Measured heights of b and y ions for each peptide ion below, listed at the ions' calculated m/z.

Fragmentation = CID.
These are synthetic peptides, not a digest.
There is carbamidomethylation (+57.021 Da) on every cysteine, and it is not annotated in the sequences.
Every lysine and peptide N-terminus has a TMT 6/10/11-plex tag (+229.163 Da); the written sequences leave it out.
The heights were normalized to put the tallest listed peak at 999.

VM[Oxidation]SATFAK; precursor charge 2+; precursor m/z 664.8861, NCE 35
329.239=999 b(1)
376.276=714 y(1)
427.253=43 y(6)²⁺
447.313=671 y(2)
476.274=271 b(2)
500.770=86 y(7)²⁺
563.306=228 b(3)
594.381=685 y(3)
695.429=799 y(4)
735.391=257 b(5)
766.466=428 y(5)
853.498=699 y(6)
882.459=243 b(6)
953.496=428 b(7)
1000.534=742 y(7)

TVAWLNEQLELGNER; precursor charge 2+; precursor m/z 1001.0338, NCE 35
331.218=235 b(1)
430.286=44 b(2)
475.226=191 y(4)
501.323=73 b(3)
588.310=999 y(5)
601.294=29 y(10)²⁺
657.836=59 y(11)²⁺
687.403=73 b(4)
717.353=29 y(6)
786.394=15 y(13)²⁺
800.487=73 b(5)
830.437=29 y(7)
835.928=15 y(14)²⁺
914.530=73 b(6)
958.495=73 y(8)
1043.572=44 b(7)
1087.538=44 y(9)
1171.631=29 b(8)
1201.581=88 y(10)
1284.715=29 b(9)
1314.665=103 y(11)
1413.758=103 b(10)
1500.744=59 y(12)
1526.842=29 b(11)
1571.781=59 y(13)
1670.850=73 y(14)
1826.949=29 b(14)

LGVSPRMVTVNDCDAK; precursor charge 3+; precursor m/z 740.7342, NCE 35
343.254=70 b(1)
361.689=10 y(4)²⁺
376.276=100 y(1)
400.276=60 b(2)
420.269=80 b(6)²⁺
447.313=569 y(2)
485.789=20 b(7)²⁺
499.344=90 b(3)
535.323=20 b(8)²⁺
562.340=60 y(3)
576.282=30 y(8)²⁺
585.847=40 b(9)²⁺
586.376=140 b(4)
625.816=10 y(9)²⁺
635.381=60 b(10)²⁺
683.429=30 b(5)
691.336=30 y(10)²⁺
692.403=180 b(11)²⁺
722.370=500 y(4)
749.916=579 b(12)²⁺
817.913=60 y(12)²⁺
829.931=20 b(13)²⁺
837.397=80 y(5)
839.530=40 b(6)
861.429=60 y(13)²⁺
887.445=999 b(14)²⁺
910.963=50 y(14)²⁺
922.963=50 b(15)²⁺
939.474=340 y(15)²⁺
951.440=110 y(6)
1050.509=30 y(7)
1069.639=20 b(8)
1151.556=40 y(8)
1170.687=10 b(9)
1250.625=20 y(9)
1269.755=30 b(10)
1381.665=10 y(10)
1383.798=10 b(11)
1498.825=30 b(12)

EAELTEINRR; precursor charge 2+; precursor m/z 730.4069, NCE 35
331.220=76 y(2)
359.213=114 b(1)
430.250=76 b(2)
445.263=25 y(3)
451.264=51 y(7)²⁺
515.786=25 y(8)²⁺
551.304=379 y(9)²⁺
558.347=228 y(4)
559.292=291 b(3)
643.351=303 b(9)²⁺
672.377=126 b(4)
687.390=734 y(5)
773.424=89 b(5)
788.437=38 y(6)
901.521=152 y(7)
902.467=392 b(6)
1015.551=76 b(7)
1030.564=38 y(8)
1101.601=164 y(9)
1129.594=101 b(8)
1285.695=999 b(9)

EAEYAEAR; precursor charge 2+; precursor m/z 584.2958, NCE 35
175.119=100 y(1)
246.156=559 y(2)
305.153=10 y(5)²⁺
359.213=110 b(1)
375.199=20 y(3)
430.250=50 b(2)
446.236=20 y(4)
559.292=210 b(3)
609.299=150 y(5)
722.356=160 b(4)
738.342=30 y(6)
793.393=210 b(5)
809.379=110 y(7)
922.436=999 b(6)
993.473=170 b(7)